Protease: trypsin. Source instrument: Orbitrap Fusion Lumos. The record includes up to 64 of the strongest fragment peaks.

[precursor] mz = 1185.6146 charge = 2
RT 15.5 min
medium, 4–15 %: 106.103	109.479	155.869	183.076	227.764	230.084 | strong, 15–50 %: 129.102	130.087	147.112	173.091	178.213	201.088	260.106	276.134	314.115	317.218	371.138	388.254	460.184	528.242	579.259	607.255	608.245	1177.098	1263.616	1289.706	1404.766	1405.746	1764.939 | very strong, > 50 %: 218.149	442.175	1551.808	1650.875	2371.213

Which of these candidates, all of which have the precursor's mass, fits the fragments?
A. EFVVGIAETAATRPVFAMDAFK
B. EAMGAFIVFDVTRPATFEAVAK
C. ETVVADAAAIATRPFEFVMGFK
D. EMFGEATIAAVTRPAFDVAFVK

EAMGAFIVFDVTRPATFEAVAK (B). The counts of b and y ions that match are 1 for A, 10 for B, 1 for C and 1 for D.

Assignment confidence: 99%
Annotation: y15 (1650.875), y14 (1551.808), y2 (218.149), b5-H2O (442.175), y1 (147.112), b6 (607.255), y12 (1289.706), b4-H2O (371.138), b5 (460.184), y1-H2O (129.102), p-NH3^2 (1177.098), b3-H2O (314.115), a6 (579.259), b2 (201.088), y4 (388.254), b12-H2O (1263.616), GAF internal (276.134), AMG internal (260.106), y3 (317.218), a2 (173.091), y1-NH3 (130.087), b2-H2O (183.076)